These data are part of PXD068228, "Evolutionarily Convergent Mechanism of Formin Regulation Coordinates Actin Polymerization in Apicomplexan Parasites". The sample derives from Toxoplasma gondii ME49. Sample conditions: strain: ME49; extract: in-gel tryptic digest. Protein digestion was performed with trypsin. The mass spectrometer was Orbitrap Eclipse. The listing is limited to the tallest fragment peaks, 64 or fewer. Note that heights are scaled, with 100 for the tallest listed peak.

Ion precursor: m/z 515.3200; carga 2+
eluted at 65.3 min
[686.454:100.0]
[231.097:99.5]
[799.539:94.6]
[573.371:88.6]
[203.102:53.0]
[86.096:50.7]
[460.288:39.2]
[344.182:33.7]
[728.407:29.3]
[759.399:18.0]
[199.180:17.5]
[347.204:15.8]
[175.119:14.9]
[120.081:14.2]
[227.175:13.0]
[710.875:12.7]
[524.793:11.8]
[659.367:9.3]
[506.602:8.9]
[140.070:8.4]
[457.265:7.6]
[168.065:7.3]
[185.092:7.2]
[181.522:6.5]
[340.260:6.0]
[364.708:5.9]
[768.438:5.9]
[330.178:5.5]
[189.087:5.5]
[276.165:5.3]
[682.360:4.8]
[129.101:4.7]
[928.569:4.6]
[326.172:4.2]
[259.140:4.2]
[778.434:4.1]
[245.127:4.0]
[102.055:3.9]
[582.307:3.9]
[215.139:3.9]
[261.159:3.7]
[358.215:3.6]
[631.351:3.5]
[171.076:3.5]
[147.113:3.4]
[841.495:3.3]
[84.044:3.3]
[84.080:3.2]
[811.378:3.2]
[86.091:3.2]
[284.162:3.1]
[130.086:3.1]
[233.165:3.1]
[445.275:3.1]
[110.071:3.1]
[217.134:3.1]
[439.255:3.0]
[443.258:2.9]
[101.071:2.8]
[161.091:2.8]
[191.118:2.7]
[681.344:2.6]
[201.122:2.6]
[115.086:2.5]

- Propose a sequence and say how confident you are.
  1. TLELIVSVR, probability 99%

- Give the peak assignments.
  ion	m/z
imm. E-H2O	84.044
imm. L/I	86.096
imm. E	102.055
y1	175.119
b2	215.139
b3-H2O	326.172
b3	344.182
b4-H2O	439.255
y4-NH3	443.258
b4	457.265
y4	460.288
y5	573.371
y6	686.454

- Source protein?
  Transmembrane protein (TGME49_285830, S8FBN3), residues 1876 to 1884.

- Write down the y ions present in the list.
  y1, y4, y5 and y6.

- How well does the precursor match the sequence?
  The m/z calculates to 515.3188, so the error is +2.4 ppm.

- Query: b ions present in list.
  b2, b3 and b4.